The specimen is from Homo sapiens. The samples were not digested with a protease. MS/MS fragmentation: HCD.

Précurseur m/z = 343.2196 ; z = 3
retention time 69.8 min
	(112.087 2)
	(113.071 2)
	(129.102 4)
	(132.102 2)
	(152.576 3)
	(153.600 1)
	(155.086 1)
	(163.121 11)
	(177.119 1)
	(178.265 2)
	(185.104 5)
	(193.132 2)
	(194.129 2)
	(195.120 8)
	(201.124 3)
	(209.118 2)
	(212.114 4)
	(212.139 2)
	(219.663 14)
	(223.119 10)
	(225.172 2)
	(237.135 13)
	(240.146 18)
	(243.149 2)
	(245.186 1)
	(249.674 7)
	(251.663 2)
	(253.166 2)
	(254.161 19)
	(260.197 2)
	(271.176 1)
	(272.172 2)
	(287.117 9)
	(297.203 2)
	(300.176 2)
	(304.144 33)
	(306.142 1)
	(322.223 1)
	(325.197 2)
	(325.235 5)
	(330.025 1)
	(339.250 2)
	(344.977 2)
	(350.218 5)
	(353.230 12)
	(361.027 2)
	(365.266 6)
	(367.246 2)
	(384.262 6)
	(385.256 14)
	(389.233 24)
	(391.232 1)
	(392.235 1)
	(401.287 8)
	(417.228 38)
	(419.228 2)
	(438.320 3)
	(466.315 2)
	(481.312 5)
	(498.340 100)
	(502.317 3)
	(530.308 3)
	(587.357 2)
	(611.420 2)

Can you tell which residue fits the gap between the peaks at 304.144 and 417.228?
Taking the difference yields 113.084, in agreement with leucine or isoleucine (L/I), residue mass 113.084.

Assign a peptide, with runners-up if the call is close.
* M(ox)RLLPRLL 0.99

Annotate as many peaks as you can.
112.087,imm R-17
132.102,y1
152.576,b2^2+
209.118,b3^2+
240.146,b2-64
245.186,y2
249.674,y4^2+
254.161,int. PR
287.117,b2-17
304.144,b2
353.230,b3-64
367.246,int. LPR
384.262,y3-17
389.233,a3
392.235,b6^2+
401.287,y3
417.228,b3
466.315,b4-64
481.312,y4-17
498.340,y4
502.317,a4
530.308,b4
611.420,y5

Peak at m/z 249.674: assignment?
The annotation at m/z 249.674 is y4^2+, which stands for the last 4 residues (PRLL), charge 2+.

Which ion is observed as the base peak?
The signal at m/z 498.340 is annotated y4: the last 4 residues (PRLL), charge 1+.

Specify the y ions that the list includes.
y1, y2, y3, y4 and y5.

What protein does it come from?
Translocon-associated protein subunit alpha (SSR1, P43307), residues 1 to 8.